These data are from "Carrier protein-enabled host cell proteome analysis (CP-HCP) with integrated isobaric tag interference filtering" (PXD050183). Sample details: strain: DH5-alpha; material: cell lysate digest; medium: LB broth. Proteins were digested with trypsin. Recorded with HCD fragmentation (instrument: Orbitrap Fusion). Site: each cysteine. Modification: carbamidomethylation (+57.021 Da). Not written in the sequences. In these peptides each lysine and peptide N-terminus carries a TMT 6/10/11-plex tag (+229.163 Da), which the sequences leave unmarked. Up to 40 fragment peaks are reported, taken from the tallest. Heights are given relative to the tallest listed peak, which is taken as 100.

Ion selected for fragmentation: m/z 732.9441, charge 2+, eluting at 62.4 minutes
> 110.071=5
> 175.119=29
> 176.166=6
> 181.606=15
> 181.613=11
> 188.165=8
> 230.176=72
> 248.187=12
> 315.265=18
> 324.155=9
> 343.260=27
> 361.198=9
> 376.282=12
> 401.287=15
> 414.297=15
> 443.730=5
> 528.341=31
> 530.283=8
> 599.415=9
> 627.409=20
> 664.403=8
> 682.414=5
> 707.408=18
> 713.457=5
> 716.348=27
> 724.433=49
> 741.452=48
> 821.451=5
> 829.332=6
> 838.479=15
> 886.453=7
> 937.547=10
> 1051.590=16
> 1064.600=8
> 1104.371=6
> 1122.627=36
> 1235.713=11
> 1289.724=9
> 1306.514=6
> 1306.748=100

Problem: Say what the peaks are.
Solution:
175.119 → y1
401.287 → y3
724.433 → y6
838.479 → y7
937.547 → y8
1051.590 → y9
1122.627 → y10
343.260 → b1
414.297 → b2
528.341 → b3
627.409 → b4
741.452 → b5
1064.600 → b8
707.408 → y6-NH3
821.451 → y7-NH3
315.265 → a1
324.155 → int PPE

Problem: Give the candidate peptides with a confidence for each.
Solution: LANVNPPELLR - high

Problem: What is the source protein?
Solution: Putative acyl-CoA dehydrogenase AidB (aidB, P33224), residues 61 to 71.